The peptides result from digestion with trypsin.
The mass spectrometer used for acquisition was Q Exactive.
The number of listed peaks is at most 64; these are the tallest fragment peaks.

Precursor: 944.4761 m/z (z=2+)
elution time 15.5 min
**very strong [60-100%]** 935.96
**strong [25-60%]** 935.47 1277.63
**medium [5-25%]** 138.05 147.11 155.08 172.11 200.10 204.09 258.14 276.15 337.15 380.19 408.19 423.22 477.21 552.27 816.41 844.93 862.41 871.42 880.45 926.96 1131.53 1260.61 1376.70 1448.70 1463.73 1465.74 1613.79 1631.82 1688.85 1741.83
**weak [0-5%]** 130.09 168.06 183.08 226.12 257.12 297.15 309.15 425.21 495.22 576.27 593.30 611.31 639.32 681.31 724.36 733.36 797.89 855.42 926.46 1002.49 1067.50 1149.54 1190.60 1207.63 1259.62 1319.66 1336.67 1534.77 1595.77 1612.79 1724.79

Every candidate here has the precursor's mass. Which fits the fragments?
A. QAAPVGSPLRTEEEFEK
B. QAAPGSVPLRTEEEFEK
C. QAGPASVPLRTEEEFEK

QAGPASVPLRTEEEFEK, choice C.

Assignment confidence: 99%
Assignments: 130.09 -> y1-NH3+, 147.11 -> y1+, 155.08 -> int(GP), 172.11 -> a2+, 183.08 -> b2-NH3+, 200.10 -> b2+, 226.12 -> int(AGP), 257.12 -> b3+, 258.14 -> y2-H2O+, 276.15 -> y2+, 297.15 -> int(AGPA), 337.15 -> b4-NH3+, 408.19 -> b5-NH3+, 423.22 -> y3+, 425.21 -> b5+, 495.22 -> b6-NH3+, 552.27 -> y4+, 593.30 -> b7-H2O+, 611.31 -> b7+, 639.32 -> y10++, 681.31 -> y5+, 724.36 -> b14-H2O++, 733.36 -> b14++, 797.89 -> b15-H2O++, 816.41 -> y14++, 844.93 -> y15++, 862.41 -> b16-H2O++, 871.42 -> b16++, 880.45 -> y16++, 935.47 -> parent-H2O++, 935.96 -> parent-NH3++, 1067.50 -> y8+, 1190.60 -> b12-NH3+, 1207.63 -> b12+, 1259.62 -> y10-H2O+, 1260.61 -> y10-NH3+, 1277.63 -> y10+, 1319.66 -> b13-NH3+, 1336.67 -> b13+, 1376.70 -> y11+, 1448.70 -> b14-NH3+, 1463.73 -> y12+, 1534.77 -> y13+, 1595.77 -> b15-NH3+, 1612.79 -> b15+, 1613.79 -> b15+ iso1, 1631.82 -> y14+, 1688.85 -> y15+, 1724.79 -> b16-NH3+, 1741.83 -> b16+